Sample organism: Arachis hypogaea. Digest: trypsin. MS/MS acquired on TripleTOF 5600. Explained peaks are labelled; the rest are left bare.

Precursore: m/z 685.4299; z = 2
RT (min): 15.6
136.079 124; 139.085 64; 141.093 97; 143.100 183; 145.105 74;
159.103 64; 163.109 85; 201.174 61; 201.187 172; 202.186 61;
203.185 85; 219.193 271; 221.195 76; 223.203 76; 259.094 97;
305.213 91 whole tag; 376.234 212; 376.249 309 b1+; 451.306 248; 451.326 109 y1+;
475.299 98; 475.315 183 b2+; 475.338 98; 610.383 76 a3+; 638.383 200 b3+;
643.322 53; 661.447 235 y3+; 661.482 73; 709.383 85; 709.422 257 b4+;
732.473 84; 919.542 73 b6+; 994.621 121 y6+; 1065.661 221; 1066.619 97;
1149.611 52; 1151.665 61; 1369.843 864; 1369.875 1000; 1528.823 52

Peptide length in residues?
Residue count: 7.

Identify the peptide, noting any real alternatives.
(itraq8)-AVYAPLK(itraq8)
Match confidence: 90%
Lower-ranked matches: nothing close